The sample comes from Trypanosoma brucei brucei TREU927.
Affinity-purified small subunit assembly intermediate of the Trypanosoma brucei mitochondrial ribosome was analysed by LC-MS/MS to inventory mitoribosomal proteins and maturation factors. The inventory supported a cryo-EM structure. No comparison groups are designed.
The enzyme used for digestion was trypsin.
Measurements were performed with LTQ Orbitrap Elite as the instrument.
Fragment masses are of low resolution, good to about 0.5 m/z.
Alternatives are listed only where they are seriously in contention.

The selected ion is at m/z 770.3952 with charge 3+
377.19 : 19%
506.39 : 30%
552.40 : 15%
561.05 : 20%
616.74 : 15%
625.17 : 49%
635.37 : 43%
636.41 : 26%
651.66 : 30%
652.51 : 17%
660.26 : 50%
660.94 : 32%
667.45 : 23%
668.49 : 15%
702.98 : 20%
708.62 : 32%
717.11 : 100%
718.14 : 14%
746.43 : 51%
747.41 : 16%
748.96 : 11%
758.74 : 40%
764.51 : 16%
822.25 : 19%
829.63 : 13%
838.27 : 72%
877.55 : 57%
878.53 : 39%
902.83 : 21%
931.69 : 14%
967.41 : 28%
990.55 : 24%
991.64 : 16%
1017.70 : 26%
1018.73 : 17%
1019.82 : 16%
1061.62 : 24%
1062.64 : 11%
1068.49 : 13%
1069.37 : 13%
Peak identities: 377.19 is y3+ | 506.39 is y4+ | 635.37 is y5+ | 877.55 is y7+ | 990.55 is y8+ | 1061.62 is y9+ | 822.25 is y14++ | 667.45 is b6+ | 561.05 is b10++ | 625.17 is b11++ | 660.26 is b12++ | 717.11 is b13++ | 838.27 is b15++ | 902.83 is b16++ | 1017.70 is b18++ | 746.43 is b7-H2O+ or y6-H2O+ | 991.64 is y8+ isotope | 1062.64 is y9+ isotope
Candidate: GDQRPLPENLQALLEEETTR
Probability: 99%
PTMs: none
Elemental formula: C97H161N29O36
Precursor mass error: -0.9 ppm
Intensity explained: 59%
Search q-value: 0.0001